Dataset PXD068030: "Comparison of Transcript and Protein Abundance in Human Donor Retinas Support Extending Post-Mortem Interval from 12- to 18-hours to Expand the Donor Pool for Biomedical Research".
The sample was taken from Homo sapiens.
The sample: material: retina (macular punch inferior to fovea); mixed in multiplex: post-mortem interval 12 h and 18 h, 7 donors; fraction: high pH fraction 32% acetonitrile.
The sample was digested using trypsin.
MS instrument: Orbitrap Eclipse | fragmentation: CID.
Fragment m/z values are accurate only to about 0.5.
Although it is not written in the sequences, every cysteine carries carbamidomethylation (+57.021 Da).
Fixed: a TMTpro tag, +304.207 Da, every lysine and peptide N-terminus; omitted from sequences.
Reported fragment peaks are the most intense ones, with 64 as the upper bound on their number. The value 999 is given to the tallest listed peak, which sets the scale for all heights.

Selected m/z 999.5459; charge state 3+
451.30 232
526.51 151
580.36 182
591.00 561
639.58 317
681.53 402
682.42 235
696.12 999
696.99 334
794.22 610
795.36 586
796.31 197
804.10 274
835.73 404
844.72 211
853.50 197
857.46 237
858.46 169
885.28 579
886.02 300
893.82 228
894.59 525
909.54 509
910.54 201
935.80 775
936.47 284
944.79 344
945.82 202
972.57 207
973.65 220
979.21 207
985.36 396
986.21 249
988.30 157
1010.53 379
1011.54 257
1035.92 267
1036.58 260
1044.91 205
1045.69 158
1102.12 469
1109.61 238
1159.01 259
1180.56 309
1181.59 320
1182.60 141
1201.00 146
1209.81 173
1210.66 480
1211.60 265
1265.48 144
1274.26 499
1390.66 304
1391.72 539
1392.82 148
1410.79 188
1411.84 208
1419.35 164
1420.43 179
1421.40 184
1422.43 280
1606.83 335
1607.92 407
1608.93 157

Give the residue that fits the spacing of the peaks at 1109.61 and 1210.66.
They sit 101.05 apart, and that matches threonine (T) (residue mass 101.05).

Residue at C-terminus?
It is lysine (K).

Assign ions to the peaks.
451.30 → y1 +K
580.36 → y2 +E
681.53 → y3 +T
909.54 → y5 +NN
1010.53 → y6 +T
1109.61 → y7 +V
1210.66 → y8 +T
1410.79 → y10 +TV
1606.83 → y12 +PV
804.10 → y12^2+
973.65 → y15^2+ +EPI
857.46 → b4
526.51 → b6^2+ +HG
1180.56 → b7 +E
591.00 → b7^2+
639.58 → b8^2+ +P
1390.66 → b9 +I
696.12 → b9^2+
794.22 → b11^2+ +PV
844.72 → b12^2+ +T
893.82 → b13^2+ +V
944.79 → b14^2+ +T
1044.91 → b16^2+ +VT
1159.01 → b18^2+ +NN
858.46 → b4 iso1
910.54 → y5 iso1
1011.54 → y6 iso1
1211.60 → y8 iso1
1411.84 → y10 iso1
1607.92 → y12 iso1

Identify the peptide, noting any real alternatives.
EIYFHGEPIPVTVTVTNNTEK (99%)

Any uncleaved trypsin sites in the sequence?
Zero.

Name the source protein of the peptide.
S-arrestin (SAG, P10523), residues 216 to 236.

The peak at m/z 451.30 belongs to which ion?
The identity of the m/z 451.30 peak is y1: the last residue (K), charge 1+.